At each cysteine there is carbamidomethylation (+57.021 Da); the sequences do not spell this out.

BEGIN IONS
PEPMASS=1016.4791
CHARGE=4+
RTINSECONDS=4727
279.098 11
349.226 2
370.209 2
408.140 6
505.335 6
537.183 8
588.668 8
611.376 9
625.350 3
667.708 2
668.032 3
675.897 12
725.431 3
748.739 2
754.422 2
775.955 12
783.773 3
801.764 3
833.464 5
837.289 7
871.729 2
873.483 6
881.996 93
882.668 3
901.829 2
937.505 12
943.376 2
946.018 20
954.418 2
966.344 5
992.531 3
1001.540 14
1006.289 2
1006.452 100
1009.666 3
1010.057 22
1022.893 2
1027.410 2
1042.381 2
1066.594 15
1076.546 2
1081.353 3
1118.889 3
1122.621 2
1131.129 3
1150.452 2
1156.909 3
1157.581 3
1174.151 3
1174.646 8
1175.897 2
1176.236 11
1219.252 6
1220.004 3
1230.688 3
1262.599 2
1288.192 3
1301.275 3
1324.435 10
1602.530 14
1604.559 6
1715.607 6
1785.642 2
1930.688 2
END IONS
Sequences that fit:
  YDEEGGGEEDQDYDLSQLQQPDTVEPDAIKPVGIRR at M+1 (0.90)
PTMs: none; Calculated monoisotopic mass: 4060.8774 Da; Matched intensity: 66%; Bonds covered: 23 of 35; Source protein: Cadherin-2 (CDH2, P19022); Residues: 773-808; Protein's organism: Homo sapiens; Precursor neutral mass: 4061.887 Da (M+1 peak)
Assigned peaks: y16++ 881.996 | y18++ 1010.057 | y17++ 946.018 | y19++ 1066.594 | b14 1602.530 | y18-NH3++ 1001.540 | y14++ 775.955 | y12++ 675.897 | y17-NH3++ 937.505 | y32+++ iso1 1176.236 | b2 279.098 | b12 1324.435 | y11++ 611.376 | b4 537.183 | y21++ iso1 1174.646 | b8 837.289 | y9++ 505.335 | b3 408.140 | b15 1715.607 | y16-NH3++ 873.483 | y15++ 833.464 | b9 966.344 | y13++ 725.431 | y21++ 1174.151 | y31+++ 1156.909 | y29+++ 1118.889 | y23++ 1288.192 | y9 1009.666 | y22++ 1230.688 | b10 1081.353 | b16-NH3 1785.642 | int(QLQ) 370.209 | y6++ 349.226 | y32+++ 1175.897 | b17 1930.688

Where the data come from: The sample was prepared from Homo sapiens. Conditions of this sample: strain: U2OS; treatment: hydroxyurea; time: 2 h; extract: His10-SUMO-2 conjugate purification (denaturing). Protease for the digest: trypsin. Method used for fragmentation: HCD.